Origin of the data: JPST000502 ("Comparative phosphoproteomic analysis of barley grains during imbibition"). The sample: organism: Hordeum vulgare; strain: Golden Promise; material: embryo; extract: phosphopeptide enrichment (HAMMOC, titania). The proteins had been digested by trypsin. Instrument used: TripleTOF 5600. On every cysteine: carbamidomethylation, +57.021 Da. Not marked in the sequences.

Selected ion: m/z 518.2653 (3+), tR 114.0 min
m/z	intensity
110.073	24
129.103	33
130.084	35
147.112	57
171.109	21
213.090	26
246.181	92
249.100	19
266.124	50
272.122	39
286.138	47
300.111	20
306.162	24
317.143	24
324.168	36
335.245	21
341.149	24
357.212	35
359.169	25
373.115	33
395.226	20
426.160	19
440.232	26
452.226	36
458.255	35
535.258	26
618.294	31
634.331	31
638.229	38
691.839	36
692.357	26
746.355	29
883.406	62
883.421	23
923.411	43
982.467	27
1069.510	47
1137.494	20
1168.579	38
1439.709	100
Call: LGDVVSVHQCPDVK, very high
Modifications: only the fixed ones
Molecular formula: C66H109N19O22S
Theoretical neutral mass: 1551.7715 Da
Bond coverage: 12 of 13
Neutral mass: 1551.774 Da
Ion assignments:
m/z 147.11: y1
m/z 246.18: y2
m/z 458.26: y4
m/z 618.29: y5
m/z 746.36: y6
m/z 883.41: y7
m/z 982.47: y8
m/z 1069.51: y9
m/z 535.26: y9++
m/z 1168.58: y10
m/z 634.33: y11++
m/z 691.84: y12++
m/z 1439.71: y13
m/z 286.14: b3
m/z 129.10: y1-H2O
m/z 130.08: y1-NH3
m/z 266.12: internal-HQ
m/z 272.12: internal-GDV
m/z 324.17: internal-SVH
m/z 373.12: internal-CPD
m/z 452.23: internal-SVHQ
m/z 110.07: imm H